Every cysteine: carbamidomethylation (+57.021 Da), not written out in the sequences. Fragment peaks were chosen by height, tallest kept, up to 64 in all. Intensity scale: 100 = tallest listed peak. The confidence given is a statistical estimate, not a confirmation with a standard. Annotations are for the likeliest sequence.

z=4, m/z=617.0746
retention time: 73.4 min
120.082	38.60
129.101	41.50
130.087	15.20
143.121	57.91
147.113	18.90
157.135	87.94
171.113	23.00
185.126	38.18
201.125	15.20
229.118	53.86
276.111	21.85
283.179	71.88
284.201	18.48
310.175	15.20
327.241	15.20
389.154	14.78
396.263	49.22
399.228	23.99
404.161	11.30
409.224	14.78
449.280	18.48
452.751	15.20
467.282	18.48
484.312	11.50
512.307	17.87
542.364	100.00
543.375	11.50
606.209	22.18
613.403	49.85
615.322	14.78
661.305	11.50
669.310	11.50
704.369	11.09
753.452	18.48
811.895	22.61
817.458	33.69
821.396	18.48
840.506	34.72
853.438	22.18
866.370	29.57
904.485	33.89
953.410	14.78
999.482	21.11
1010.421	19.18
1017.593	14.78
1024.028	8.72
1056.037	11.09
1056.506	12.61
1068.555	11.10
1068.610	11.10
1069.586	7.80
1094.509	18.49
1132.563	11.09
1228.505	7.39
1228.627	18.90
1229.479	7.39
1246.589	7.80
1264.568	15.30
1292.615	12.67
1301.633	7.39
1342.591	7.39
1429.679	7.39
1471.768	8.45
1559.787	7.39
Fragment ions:
| m/z | ion |
|---|---|
| 147.113 | y1 +K |
| 542.364 | y5 |
| 613.403 | y6 +A |
| 817.458 | y8 +GM[Oxidation] |
| 904.485 | y9 +S |
| 452.751 | y9++ |
| 1017.593 | y10 +L |
| 1292.615 | y12 +CD |
| 811.895 | y15++ +SDK |
| 999.482 | y18++ +DLF |
| 1056.037 | y19++ +I |
| 704.369 | y19+++ |
| 185.126 | b2 +AL |
| 853.438 | b16++ |
| 129.101 | y1-H2O |
| 130.087 | y1-NH3 |
| 1068.610 | y11-CH4SO |
| 1228.627 | y12-CH4SO |
| 1024.028 | y19-CH4SO++ |
| 1132.563 | y21-NH3++ |
| 157.135 | a2 |
| 283.179 | internal PGK |
| 404.161 | internal DKC |
| 120.082 | immonium F |
Rank 1: ALGIIDLFSDKCDLSGM[Oxidation]APGKLK 99%
Mods: oxidation on M17 | Matched intensity: 50% | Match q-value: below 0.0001 | From protein: Serpin domain-containing protein (A0A8C1SV71) | Taxon: Cyprinus carpio

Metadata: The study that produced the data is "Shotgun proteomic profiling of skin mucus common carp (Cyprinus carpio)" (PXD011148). This one is from Cyprinus carpio. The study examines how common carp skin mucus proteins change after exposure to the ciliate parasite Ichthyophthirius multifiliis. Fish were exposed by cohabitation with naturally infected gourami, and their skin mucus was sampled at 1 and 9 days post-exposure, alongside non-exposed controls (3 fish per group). Mucus solubilized in urea/thiourea/CHAPS lysis buffer, sonicated; 1D SDS-PAGE, silver staining, in-gel trypsin digestion; nano-LC on a 25 cm PepMap C18 column, TripleTOF 5600+ with IDA library runs and SWATH quantification. Sample conditions: material: skin mucus; treatment: Ichthyophthirius multifiliis exposure by cohabitation; time: 1 day post-exposure; group: exposed 1 day. The peptides result from digestion with trypsin. Data were collected on TripleTOF 5600.